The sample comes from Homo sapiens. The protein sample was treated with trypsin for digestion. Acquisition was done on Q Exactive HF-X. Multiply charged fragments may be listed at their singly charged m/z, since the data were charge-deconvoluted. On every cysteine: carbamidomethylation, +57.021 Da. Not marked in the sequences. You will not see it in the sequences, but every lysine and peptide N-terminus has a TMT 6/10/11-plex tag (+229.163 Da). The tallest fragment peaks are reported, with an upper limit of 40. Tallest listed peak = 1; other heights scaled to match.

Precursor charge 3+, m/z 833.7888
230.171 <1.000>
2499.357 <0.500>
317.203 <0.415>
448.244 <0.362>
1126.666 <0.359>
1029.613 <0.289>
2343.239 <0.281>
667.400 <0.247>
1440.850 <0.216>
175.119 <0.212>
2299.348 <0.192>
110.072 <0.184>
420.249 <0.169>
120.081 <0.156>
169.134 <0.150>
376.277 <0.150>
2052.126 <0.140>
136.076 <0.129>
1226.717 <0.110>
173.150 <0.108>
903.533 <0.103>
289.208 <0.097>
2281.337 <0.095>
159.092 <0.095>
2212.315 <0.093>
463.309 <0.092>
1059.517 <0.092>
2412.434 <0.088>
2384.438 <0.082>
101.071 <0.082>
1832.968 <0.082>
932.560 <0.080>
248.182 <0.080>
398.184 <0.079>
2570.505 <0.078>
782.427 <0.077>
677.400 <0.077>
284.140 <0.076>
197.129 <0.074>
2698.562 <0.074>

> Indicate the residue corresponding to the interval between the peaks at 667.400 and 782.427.
The spacing of 115.027 matches aspartate (D), whose residue mass is 115.027.

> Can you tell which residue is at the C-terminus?
Lysine, written K.

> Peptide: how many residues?
Its length is 16 residues.

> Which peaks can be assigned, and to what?
376.277 (y1), 463.309 (y2), 667.400 (y4), 782.427 (y5), 1226.717 (y7), 1440.850 (y9), 2052.126 (y14), 317.203 (b1), 448.244 (b2), 1059.517 (b7), 1832.968 (b12), 289.208 (a1), 420.249 (a2), 2499.357 (parent), 398.184 (internal-PWN), 120.081 (imm F), 159.092 (imm W), 230.171 (tag ion)

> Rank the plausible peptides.
SMPWNVDTLSKDGFSK
Confidence in the match: 99%
Other possibilities: none close

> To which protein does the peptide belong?
Hsp90 co-chaperone Cdc37 (CDC37, Q16543), residues 111 to 126.

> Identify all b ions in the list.
b1, b2, b7 and b12.

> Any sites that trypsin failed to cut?
1 missed, following K11.

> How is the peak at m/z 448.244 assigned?
m/z 448.244 is b2: the first 2 residues (SM), charge 1+.